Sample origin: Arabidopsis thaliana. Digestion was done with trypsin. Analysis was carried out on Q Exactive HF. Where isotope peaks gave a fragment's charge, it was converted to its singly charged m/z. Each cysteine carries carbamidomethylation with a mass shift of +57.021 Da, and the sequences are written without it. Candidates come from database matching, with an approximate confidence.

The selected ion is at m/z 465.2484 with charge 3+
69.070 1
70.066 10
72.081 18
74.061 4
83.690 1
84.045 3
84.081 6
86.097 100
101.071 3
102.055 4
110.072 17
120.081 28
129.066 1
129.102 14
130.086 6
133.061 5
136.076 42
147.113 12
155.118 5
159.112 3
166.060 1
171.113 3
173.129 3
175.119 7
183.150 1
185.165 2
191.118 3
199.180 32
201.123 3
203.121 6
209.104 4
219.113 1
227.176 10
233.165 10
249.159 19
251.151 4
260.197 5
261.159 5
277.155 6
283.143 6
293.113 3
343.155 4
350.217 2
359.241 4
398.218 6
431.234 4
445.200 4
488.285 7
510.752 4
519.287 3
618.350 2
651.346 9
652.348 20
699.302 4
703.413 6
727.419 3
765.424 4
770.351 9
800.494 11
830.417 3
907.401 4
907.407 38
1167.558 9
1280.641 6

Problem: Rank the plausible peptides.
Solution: LIFLHATSCGFK
Estimated probability: 99%

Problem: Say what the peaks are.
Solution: {"y1 2+": 74.061, "imm(K-NH3)": 84.081, "imm(L/I)": 86.097, "imm(H)": 110.072, "imm(F)": 120.081, "y1-H2O": 129.102, "y1-NH3": 130.086, "y1": 147.113, "a2": 199.180, "internal HA": 209.104, "b2": 227.176, "internal IF-CO": 233.165, "internal LH": 251.151, "internal IF": 261.159, "y2-NH3": 277.155, "internal FLH": 398.218, "y8-H2O 2+": 445.200, "y9 2+": 510.752, "y6": 699.302, "y7": 770.351, "y8": 907.407, "y10": 1167.558, "y11": 1280.641}

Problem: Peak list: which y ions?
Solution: y1, y6, y7, y8, y9, y10 and y11.

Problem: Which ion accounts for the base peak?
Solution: The m/z 86.097 peak is imm(L/I), meaning the immonium ion of leucine or isoleucine.